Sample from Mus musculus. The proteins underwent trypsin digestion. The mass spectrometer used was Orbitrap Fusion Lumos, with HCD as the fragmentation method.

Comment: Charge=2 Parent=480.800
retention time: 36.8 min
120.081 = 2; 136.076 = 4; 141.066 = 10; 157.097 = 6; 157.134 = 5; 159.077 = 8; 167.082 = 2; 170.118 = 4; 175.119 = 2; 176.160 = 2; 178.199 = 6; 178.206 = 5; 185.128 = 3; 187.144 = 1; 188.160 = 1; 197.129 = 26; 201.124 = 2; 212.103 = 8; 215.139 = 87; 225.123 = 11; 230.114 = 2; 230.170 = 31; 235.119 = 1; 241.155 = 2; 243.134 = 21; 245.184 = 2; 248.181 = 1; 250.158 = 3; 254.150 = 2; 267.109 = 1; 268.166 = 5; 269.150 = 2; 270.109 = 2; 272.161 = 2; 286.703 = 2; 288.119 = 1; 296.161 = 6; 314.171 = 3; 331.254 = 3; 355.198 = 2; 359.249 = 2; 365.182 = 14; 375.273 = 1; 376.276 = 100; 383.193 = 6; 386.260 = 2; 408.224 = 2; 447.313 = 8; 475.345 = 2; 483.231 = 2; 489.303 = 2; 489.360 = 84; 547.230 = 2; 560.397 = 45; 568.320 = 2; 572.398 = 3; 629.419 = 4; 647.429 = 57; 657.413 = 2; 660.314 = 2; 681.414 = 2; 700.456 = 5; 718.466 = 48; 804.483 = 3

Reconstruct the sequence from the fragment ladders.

The precursor has m/z 480.800 and charge 2+, which gives a neutral mass of 959.585 Da.

y-ion series, C-terminus onward, starting at 19.018 (water plus a proton):
y1 376.276: +357.258 = K(+229.16)
y2 489.360: +113.084 = L/I
y3 560.397: +71.037 = A
y4 647.429: +87.032 = S
Beyond the last y ion, up to the whole peptide (MH+): 313.16 = a gap (residues unknown)

b series, N-terminal residue first, counted from a proton (1.007):
b2 185.128: +184.121 = a mass that would fit A + L/I
b3 314.171: +129.043 = E

So far the sequence reads (184.121 Da)ESALK(tmt), with masses in place of the unread parts. Mass does not tell L from I, so L stands for either.

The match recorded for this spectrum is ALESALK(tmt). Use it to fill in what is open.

184.121 Da is AL, whose residues add up to 184.121.
Calculated mass 959.585 Da; observed 959.585 Da.

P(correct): 0.95
Peak assignments: 376.28 = y1, 489.36 = y2, 560.40 = y3, 647.43 = y4, 185.13 = b2, 314.17 = b3, 359.25 = y1-17, 629.42 = y4-18, 296.16 = b3-18, 383.19 = b4-18, 157.13 = a2, 141.07 = internal SA-18, 159.08 = internal SA, 215.14 = internal LE-28, 225.12 = internal LE-18, 243.13 = internal LE, 254.15 = internal SAL-18, 270.11 = internal ESA-18, 272.16 = internal SAL, 288.12 = internal ESA, 230.17 = cleaved tag